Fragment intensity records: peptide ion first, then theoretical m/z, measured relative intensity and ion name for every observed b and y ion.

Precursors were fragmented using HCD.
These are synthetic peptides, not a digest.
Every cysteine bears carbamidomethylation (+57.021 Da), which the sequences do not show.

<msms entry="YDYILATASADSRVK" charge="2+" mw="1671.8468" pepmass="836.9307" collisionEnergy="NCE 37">
<mz_values>147.113 279.098 402.282 417.227 442.161 467.751 489.314 503.270 555.245 604.341 668.329 675.378 762.410 833.448 934.495 1005.532 1118.616 1231.700</mz_values>
<intensity_values>4 79 2 2 81 2 80 2 10 6 2 8 30 36 65 100 81 10</intensity_values>
<annotation>"y1" "b2" "y3" "y8++" "b3" "y9++" "y4" "y10++" "b4" "y5" "b5" "y6" "y7" "y8" "y9" "y10" "y11" "y12"</annotation>
</msms>

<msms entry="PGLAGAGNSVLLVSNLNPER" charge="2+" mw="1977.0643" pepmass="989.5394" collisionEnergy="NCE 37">
<mz_values>155.081 175.119 268.166 339.203 396.224 401.214 467.261 515.257 524.283 628.341 638.326 725.358 742.384 824.426 829.416 928.485 937.510 1041.569 1154.653 1253.721 1340.753 1454.796 1511.818 1582.855 1639.876 1710.913</mz_values>
<intensity_values>100 40 82 25 12 40 13 17 7 10 5 14 10 5 56 38 6 44 57 24 32 14 31 12 26 11</intensity_values>
<annotation>"b2" "y1" "b3" "b4" "b5" "y3" "b6" "y4" "b7" "y5" "b8" "b9" "y6" "b10" "y7" "y8" "b11" "y9" "y10" "y11" "y12" "y13" "y14" "y15" "y16" "y17"</annotation>
</msms>

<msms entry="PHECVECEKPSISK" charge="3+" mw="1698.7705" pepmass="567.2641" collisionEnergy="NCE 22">
<mz_values>147.113 234.145 235.119 330.208 364.162 376.655 474.745 524.192 531.314 539.266 585.239 588.800 623.261 659.409 668.815 733.337 733.824 752.303 777.340 801.866 948.482 1041.376</mz_values>
<intensity_values>10 11 44 4 5 4 17 4 21 7 8 3 5 5 22 100 77 7 22 22 3 7</intensity_values>
<annotation>"y1" "y2" "b2" "y6++" "b3" "b6++" "y8++" "b4" "y5" "y9++" "b9++" "y10++" "b5" "y6" "y11++" "y12++" "b12++" "b6" "b13++" "y13++" "y8" "b8"</annotation>
</msms>

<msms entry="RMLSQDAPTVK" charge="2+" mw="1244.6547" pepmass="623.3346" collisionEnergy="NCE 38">
<mz_values>147.113 246.181 288.149 347.229 366.179 401.233 401.697 444.282 450.224 488.265 500.748 515.319 616.324 630.346 731.350 802.388 899.440 958.520 1000.488 1099.556</mz_values>
<intensity_values>21 13 2 3 5 7 1 8 1 5 1 5 6 1 100 46 1 1 15 2</intensity_values>
<annotation>"y1" "y2" "b2" "y3" "b6++" "b3" "b7++" "y4" "b8++" "b4" "b9++" "y5" "b5" "y6" "b6" "b7" "b8" "y9" "b9" "b10"</annotation>
</msms>

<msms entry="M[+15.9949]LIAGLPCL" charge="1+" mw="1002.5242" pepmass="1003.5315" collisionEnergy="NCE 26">
<mz_values>261.127 292.133 374.211 389.185 445.248 502.269 559.291 615.353 630.328 712.406 743.412 872.437</mz_values>
<intensity_values>6 3 15 100 6 58 4 66 9 2 4 5</intensity_values>
<annotation>"b2" "y2" "b3" "y3" "b4" "y4" "y5" "b6" "y6" "b7" "y7" "b8"</annotation>
</msms>

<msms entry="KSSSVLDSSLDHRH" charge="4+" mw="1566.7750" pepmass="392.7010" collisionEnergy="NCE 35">
<mz_values>156.077 216.134 225.122 282.635 303.166 312.178 339.178 382.694 390.198 426.210 449.237 483.723 489.267 540.265 564.264 602.351 677.348 764.380 851.412</mz_values>
<intensity_values>100 5 12 4 5 44 10 21 29 42 71 50 49 11 32 4 12 12 8</intensity_values>
<annotation>"y1" "b2" "y3++" "y4++" "b3" "y2" "y5++" "y6++" "b4" "y7++" "y3" "y8++" "b5" "y9++" "y4" "b6" "y5" "y6" "y7"</annotation>
</msms>

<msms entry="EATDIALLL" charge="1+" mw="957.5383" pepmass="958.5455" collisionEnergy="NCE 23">
<mz_values>417.162 530.246 601.283 714.367 827.451</mz_values>
<intensity_values>7 15 50 100 73</intensity_values>
<annotation>"b4" "b5" "b6" "b7" "b8"</annotation>
</msms>

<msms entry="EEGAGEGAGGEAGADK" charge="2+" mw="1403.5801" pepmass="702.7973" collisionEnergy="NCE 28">
<mz_values>147.113 259.092 262.140 316.114 333.177 387.151 390.198 416.693 444.173 461.235 481.215 509.725 545.244 573.215 573.755 590.278 630.237 638.276 647.299 701.274 704.321 758.295 775.358 832.380 944.359 961.422 1015.396 1018.444 1089.481 1143.455 1146.502 1258.482</mz_values>
<intensity_values>4 17 10 13 5 10 17 1 6 17 1 8 6 9 21 4 3 4 14 6 69 2 22 100 2 18 1 53 8 1 21 1</intensity_values>
<annotation>"y1" "b2" "y2" "b3" "y3" "b4" "y4" "y10++" "b5" "y5" "y11++" "y12++" "y13++" "b6" "y14++" "y6" "b7" "y15++" "y7" "b8" "y8" "b9" "y9" "y10" "b11" "y11" "b12" "y12" "y13" "b14" "y14" "b15"</annotation>
</msms>

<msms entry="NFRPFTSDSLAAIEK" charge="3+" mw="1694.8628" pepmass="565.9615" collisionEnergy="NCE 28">
<mz_values>147.113 258.140 262.119 276.155 366.219 382.198 389.239 418.220 460.277 483.227 515.273 526.743 531.314 644.398 662.341 717.883 731.430 763.389 791.417 846.457 850.421 933.489 965.448 1052.480</mz_values>
<intensity_values>20 13 11 15 3 5 16 18 30 5 5 10 100 31 29 35 47 24 27 35 9 25 17 19</intensity_values>
<annotation>"y1" "b4++" "b2" "y2" "y7++" "b6++" "y3" "b3" "y4" "b8++" "b4" "b9++" "y5" "y6" "b5" "y13++" "y7" "b6" "y14++" "y8" "b7" "y9" "b8" "b9"</annotation>
</msms>

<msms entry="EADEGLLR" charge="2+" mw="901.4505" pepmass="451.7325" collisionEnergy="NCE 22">
<mz_values>175.119 201.087 288.203 294.179 316.114 351.693 387.211 401.287 445.157 458.309 587.351 702.378 773.415</mz_values>
<intensity_values>27 8 65 2 2 15 3 16 2 100 26 41 5</intensity_values>
<annotation>"y1" "b2" "y2" "y5++" "b3" "y6++" "y7++" "y3" "b4" "y4" "y5" "y6" "y7"</annotation>
</msms>

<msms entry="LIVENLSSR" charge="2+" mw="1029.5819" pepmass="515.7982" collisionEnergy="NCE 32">
<mz_values>175.119 227.175 262.151 288.659 326.244 349.183 402.714 455.286 459.256 462.267 569.329 576.310 705.353 804.421 917.505</mz_values>
<intensity_values>3 35 2 1 3 8 2 1 1 5 1 25 37 100 7</intensity_values>
<annotation>"y1" "b2" "y2" "y5++" "b3" "y3" "y7++" "b4" "y8++" "y4" "b5" "y5" "y6" "y7" "y8"</annotation>
</msms>

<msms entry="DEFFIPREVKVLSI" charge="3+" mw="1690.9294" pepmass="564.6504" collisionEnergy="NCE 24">
<mz_values>132.102 219.134 245.077 332.218 392.145 431.286 520.827 539.214 577.369 650.903 652.298 724.437 788.958 1040.646</mz_values>
<intensity_values>1 2 44 1 9 1 23 3 22 57 1 100 1 1</intensity_values>
<annotation>"y1" "y2" "b2" "y3" "b3" "y4" "y9++" "b4" "y10++" "y11++" "b5" "y12++" "y13++" "y9"</annotation>
</msms>

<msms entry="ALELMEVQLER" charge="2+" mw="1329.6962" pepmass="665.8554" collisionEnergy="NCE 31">
<mz_values>175.119 185.128 314.171 417.246 545.304 644.373 773.415 904.456 1017.540 1146.582</mz_values>
<intensity_values>15 77 56 12 25 29 87 100 71 46</intensity_values>
<annotation>"y1" "b2" "b3" "y3" "y4" "y5" "y6" "y7" "y8" "y9"</annotation>
</msms>